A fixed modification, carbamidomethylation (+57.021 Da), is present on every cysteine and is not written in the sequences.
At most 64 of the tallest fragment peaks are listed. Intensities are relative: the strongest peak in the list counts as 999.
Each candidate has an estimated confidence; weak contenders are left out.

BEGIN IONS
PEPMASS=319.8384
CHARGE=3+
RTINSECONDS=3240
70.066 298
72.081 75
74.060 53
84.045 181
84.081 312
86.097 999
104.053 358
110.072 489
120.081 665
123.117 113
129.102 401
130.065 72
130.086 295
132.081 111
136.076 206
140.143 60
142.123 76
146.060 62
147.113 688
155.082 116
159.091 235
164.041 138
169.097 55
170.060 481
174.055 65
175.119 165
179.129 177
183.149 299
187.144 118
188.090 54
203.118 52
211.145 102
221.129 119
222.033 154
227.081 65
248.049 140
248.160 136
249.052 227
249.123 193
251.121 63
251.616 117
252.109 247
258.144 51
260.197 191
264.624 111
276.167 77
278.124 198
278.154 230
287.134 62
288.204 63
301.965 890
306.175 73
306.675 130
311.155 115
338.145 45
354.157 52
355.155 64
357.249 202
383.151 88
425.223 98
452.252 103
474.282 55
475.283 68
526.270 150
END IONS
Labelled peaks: 147.113: y1 +K, 74.060: y1^2, 260.197: y2 +L, 357.249: y3 +P, 179.129: y3^2, 252.109: b3 +GGH, 383.151: b4 +M, 129.102: y1-18, 130.086: y1-17, 355.155: a4, 70.066: imm. P, 84.081: imm. K-17, 86.097: imm. L/I, 104.053: imm. M, 110.072: imm. H, 120.081: imm. F
Best candidate: GGHMFAPLK - 95%
Formula: C44H68N12O10S | Calculated monoisotopic mass: 956.4902 Da | Precursor error: +3.3 ppm | Intensity explained: 45% | Bonds covered: 5 of 8 | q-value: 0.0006 | Taxon: Caenorhabditis elegans | Measured neutral mass: 956.493 Da | Residues whose order the peaks leave open: G1-H3, F5-A6

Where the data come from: Species in the dataset: Caenorhabditis elegans and Homo sapiens. Digested with trypsin. Run on Q Exactive HF, fragmented with HCD.